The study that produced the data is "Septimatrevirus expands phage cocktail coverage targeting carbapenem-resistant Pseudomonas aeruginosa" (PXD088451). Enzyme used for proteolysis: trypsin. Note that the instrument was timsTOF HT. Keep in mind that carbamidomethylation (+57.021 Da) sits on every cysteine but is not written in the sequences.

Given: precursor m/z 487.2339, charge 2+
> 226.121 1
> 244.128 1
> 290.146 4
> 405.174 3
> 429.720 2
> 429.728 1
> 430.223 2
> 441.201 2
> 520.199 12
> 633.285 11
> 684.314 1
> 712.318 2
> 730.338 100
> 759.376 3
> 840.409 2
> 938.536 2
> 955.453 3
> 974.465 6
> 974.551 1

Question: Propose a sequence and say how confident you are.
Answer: DKPIDDDR
How sure: very strong, 99%
Could also be: none

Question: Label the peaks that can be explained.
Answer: 290.146 = y2+; 405.174 = y3+; 520.199 = y4+; 633.285 = y5+; 730.338 = y6+; 429.720 = y7++; 244.128 = b2+; 684.314 = b6+; 712.318 = y6-H2O+; 226.121 = b2-H2O+; 441.201 = PIDD internal; 430.223 = y7++ iso1